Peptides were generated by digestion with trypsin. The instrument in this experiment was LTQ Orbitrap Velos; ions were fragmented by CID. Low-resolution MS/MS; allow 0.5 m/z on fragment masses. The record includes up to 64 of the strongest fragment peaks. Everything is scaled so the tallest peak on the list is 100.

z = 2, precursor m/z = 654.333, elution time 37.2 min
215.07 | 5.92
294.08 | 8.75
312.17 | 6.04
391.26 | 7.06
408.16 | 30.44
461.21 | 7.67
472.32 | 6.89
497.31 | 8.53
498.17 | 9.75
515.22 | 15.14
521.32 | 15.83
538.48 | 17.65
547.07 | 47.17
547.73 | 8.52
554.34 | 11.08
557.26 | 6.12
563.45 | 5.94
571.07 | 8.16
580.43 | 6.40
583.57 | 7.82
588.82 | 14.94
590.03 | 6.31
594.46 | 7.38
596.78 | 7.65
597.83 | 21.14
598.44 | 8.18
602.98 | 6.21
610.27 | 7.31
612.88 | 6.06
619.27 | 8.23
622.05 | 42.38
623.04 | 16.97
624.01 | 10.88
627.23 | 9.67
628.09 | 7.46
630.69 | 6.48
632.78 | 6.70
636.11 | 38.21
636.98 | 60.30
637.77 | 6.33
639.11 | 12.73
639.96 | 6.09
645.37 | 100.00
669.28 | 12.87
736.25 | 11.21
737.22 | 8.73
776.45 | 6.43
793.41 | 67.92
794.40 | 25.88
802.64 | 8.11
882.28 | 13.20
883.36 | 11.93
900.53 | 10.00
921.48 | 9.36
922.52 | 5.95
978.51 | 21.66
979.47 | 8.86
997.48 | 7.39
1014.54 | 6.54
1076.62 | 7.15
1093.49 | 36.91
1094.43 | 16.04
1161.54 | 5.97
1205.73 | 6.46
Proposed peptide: LTDGQGNTINFK (0.99)
Monoisotopic mass: 1306.6517 Da
Bonds covered: 10 of 11
Residues whose order the peaks leave open: N7-T8
Peak identities:
215.07 | 5.92 b2
294.08 | 8.75 y2
312.17 | 6.04 b3-H2O
391.26 | 7.06 y3-NH3
408.16 | 30.44 y3
461.21 | 7.67 y8++
472.32 | 6.89 ?
497.31 | 8.53 b5-H2O
498.17 | 9.75 b5-NH3
515.22 | 15.14 b5
521.32 | 15.83 y4
538.48 | 17.65 y10-H2O++
547.07 | 47.17 y10++
547.73 | 8.52 ?
554.34 | 11.08 ?
557.26 | 6.12 ?
563.45 | 5.94 ?
571.07 | 8.16 ?
580.43 | 6.40 ?
583.57 | 7.82 ?
588.82 | 14.94 y11-H2O++
590.03 | 6.31 ?
594.46 | 7.38 ?
596.78 | 7.65 ?
597.83 | 21.14 y11++
598.44 | 8.18 ?
602.98 | 6.21 ?
610.27 | 7.31 ?
612.88 | 6.06 ?
619.27 | 8.23 ?
622.05 | 42.38 ?
623.04 | 16.97 ?
624.01 | 10.88 ?
627.23 | 9.67 ?
628.09 | 7.46 ?
630.69 | 6.48 ?
632.78 | 6.70 ?
636.11 | 38.21 ?
636.98 | 60.30 ?
637.77 | 6.33 ?
639.11 | 12.73 ?
639.96 | 6.09 ?
645.37 | 100.00 prec-H2O++
669.28 | 12.87 b7-NH3
736.25 | 11.21 y6
737.22 | 8.73 ?
776.45 | 6.43 y7-NH3
793.41 | 67.92 y7
794.40 | 25.88 y7 13C
802.64 | 8.11 ?
882.28 | 13.20 ?
883.36 | 11.93 ?
900.53 | 10.00 b9
921.48 | 9.36 y8
922.52 | 5.95 y8 13C
978.51 | 21.66 y9
979.47 | 8.86 y9 13C
997.48 | 7.39 b10-NH3
1014.54 | 6.54 b10
1076.62 | 7.15 y10-NH3
1093.49 | 36.91 y10
1094.43 | 16.04 y10 13C
1161.54 | 5.97 b11
1205.73 | 6.46 ?